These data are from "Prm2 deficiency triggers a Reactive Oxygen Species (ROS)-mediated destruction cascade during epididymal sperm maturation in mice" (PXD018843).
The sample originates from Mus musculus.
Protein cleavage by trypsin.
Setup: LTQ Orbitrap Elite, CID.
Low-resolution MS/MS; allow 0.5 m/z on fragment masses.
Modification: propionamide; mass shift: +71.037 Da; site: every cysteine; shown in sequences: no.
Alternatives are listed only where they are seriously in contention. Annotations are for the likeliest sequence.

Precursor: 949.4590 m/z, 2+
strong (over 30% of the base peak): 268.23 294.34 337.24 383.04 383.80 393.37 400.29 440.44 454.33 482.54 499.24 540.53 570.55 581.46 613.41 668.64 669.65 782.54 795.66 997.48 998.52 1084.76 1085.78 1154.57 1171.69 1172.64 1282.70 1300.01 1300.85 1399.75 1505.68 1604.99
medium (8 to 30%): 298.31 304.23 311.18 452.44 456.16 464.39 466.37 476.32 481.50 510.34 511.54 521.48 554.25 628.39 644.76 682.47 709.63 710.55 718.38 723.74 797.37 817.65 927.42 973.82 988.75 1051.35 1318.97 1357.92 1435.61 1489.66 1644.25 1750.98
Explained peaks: 294.34 = y2+, 393.37 = y3+, 400.29 = b4+, 481.50 = b5-H2O+, 499.24 = b5+, 540.53 = y4+, 581.46 = b6-NH3+, 668.64 = y5+, 709.63 = b7-H2O+, 782.54 = y6+, 797.37 = b8-NH3+, 997.48 = y8+, 998.52 = y8+ M+1, 1084.76 = y9+, 1085.78 = y9+ M+1, 1171.69 = y10+, 1172.64 = y10+ M+1, 1300.85 = y11+, 1399.75 = y12+, 1505.68 = b14+, 1604.99 = b15+
Sequence: VNGEVVQ(+0.98)SSNTNQM(+15.99)VFK [medium]; alternatively VNGEVVQSSNTNQM(+15.99)VFK picked at isotope +1 [very low]; alternatively VNGEVVQSSN(+0.98)TNQM(+15.99)VFK [very low]